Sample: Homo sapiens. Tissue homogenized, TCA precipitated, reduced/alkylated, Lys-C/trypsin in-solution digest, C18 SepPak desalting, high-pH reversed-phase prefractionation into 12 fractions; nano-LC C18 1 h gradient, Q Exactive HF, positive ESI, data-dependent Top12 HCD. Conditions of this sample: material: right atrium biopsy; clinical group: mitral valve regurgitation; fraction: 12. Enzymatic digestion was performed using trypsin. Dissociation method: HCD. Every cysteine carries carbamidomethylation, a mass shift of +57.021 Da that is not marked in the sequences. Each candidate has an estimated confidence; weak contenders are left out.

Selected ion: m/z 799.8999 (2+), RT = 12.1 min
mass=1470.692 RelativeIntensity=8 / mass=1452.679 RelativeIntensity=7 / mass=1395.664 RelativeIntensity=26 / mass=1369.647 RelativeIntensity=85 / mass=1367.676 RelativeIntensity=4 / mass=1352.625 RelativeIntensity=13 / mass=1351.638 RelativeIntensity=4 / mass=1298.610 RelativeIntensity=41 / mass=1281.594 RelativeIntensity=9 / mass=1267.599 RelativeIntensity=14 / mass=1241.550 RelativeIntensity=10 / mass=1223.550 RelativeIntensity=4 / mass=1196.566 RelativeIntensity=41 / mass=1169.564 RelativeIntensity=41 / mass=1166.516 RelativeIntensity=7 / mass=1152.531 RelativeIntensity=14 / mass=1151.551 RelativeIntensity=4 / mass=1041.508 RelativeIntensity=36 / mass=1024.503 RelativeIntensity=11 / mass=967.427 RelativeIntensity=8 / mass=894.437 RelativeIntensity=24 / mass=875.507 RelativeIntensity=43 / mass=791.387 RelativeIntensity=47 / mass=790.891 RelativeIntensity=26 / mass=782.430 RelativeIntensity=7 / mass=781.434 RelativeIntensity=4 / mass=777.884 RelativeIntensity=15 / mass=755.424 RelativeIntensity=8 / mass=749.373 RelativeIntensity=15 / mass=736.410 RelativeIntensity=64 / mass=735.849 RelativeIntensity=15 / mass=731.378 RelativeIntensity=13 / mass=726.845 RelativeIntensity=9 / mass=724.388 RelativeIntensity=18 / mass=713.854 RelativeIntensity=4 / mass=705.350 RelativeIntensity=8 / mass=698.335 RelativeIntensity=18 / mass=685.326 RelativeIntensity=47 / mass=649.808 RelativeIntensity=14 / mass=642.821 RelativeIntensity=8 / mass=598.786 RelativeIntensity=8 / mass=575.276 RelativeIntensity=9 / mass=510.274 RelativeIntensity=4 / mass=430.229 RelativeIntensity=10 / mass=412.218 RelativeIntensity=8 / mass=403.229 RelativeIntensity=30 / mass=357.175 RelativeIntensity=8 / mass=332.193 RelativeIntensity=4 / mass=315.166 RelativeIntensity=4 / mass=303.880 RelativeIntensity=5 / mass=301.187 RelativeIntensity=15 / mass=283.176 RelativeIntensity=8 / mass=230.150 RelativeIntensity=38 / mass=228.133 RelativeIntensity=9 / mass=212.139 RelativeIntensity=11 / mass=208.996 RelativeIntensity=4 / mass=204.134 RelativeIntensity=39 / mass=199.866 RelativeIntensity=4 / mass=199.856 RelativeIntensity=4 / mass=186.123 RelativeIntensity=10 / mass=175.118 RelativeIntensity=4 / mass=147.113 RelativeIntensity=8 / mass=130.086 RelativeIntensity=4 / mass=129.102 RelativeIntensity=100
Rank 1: TKAEQFYRGDAQGK
Confidence: 99%
Explained intensity: 75%; Backbone bonds with an ion: 12 of 13; Protein: 2-oxoglutarate dehydrogenase-like, mitochondrial (OGDHL, Q9ULD0); Residues: 375-388; Precursor neutral mass: 1597.785 Da
Marked peaks:
mass=1470.692 RelativeIntensity=8 annotation=? / mass=1452.679 RelativeIntensity=7 annotation=b13 / mass=1395.664 RelativeIntensity=26 annotation=b12 / mass=1369.647 RelativeIntensity=85 annotation=y12 / mass=1367.676 RelativeIntensity=4 annotation=? / mass=1352.625 RelativeIntensity=13 annotation=y12-17 / mass=1351.638 RelativeIntensity=4 annotation=y12-18 / mass=1298.610 RelativeIntensity=41 annotation=y11 / mass=1281.594 RelativeIntensity=9 annotation=? / mass=1267.599 RelativeIntensity=14 annotation=b11 / mass=1241.550 RelativeIntensity=10 annotation=? / mass=1223.550 RelativeIntensity=4 annotation=? / mass=1196.566 RelativeIntensity=41 annotation=b10 / mass=1169.564 RelativeIntensity=41 annotation=y10 / mass=1166.516 RelativeIntensity=7 annotation=? / mass=1152.531 RelativeIntensity=14 annotation=y10-17 / mass=1151.551 RelativeIntensity=4 annotation=y10-18 / mass=1041.508 RelativeIntensity=36 annotation=y9 / mass=1024.503 RelativeIntensity=11 annotation=? / mass=967.427 RelativeIntensity=8 annotation=? / mass=894.437 RelativeIntensity=24 annotation=y8 / mass=875.507 RelativeIntensity=43 annotation=? / mass=791.387 RelativeIntensity=47 annotation=prec-17^2 / mass=790.891 RelativeIntensity=26 annotation=prec-18^2 / mass=782.430 RelativeIntensity=7 annotation=? / mass=781.434 RelativeIntensity=4 annotation=? / mass=777.884 RelativeIntensity=15 annotation=? / mass=755.424 RelativeIntensity=8 annotation=? / mass=749.373 RelativeIntensity=15 annotation=y13^2 / mass=736.410 RelativeIntensity=64 annotation=? / mass=735.849 RelativeIntensity=15 annotation=? / mass=731.378 RelativeIntensity=13 annotation=y7 / mass=726.845 RelativeIntensity=9 annotation=b13^2 / mass=724.388 RelativeIntensity=18 annotation=? / mass=713.854 RelativeIntensity=4 annotation=? / mass=705.350 RelativeIntensity=8 annotation=b6 / mass=698.335 RelativeIntensity=18 annotation=b12^2 / mass=685.326 RelativeIntensity=47 annotation=y12^2 / mass=649.808 RelativeIntensity=14 annotation=y11^2 / mass=642.821 RelativeIntensity=8 annotation=? / mass=598.786 RelativeIntensity=8 annotation=b10^2 / mass=575.276 RelativeIntensity=9 annotation=y6 / mass=510.274 RelativeIntensity=4 annotation=? / mass=430.229 RelativeIntensity=10 annotation=b4 / mass=412.218 RelativeIntensity=8 annotation=b4-18 / mass=403.229 RelativeIntensity=30 annotation=y4 / mass=357.175 RelativeIntensity=8 annotation=? / mass=332.193 RelativeIntensity=4 annotation=y3 / mass=315.166 RelativeIntensity=4 annotation=y3-17 / mass=303.880 RelativeIntensity=5 annotation=? / mass=301.187 RelativeIntensity=15 annotation=b3 / mass=283.176 RelativeIntensity=8 annotation=b3-18 / mass=230.150 RelativeIntensity=38 annotation=b2 / mass=228.133 RelativeIntensity=9 annotation=? / mass=212.139 RelativeIntensity=11 annotation=b2-18 / mass=208.996 RelativeIntensity=4 annotation=? / mass=204.134 RelativeIntensity=39 annotation=y2 / mass=199.866 RelativeIntensity=4 annotation=? / mass=199.856 RelativeIntensity=4 annotation=? / mass=186.123 RelativeIntensity=10 annotation=y2-18 / mass=175.118 RelativeIntensity=4 annotation=? / mass=147.113 RelativeIntensity=8 annotation=y1 / mass=130.086 RelativeIntensity=4 annotation=y1-17 / mass=129.102 RelativeIntensity=100 annotation=y1-18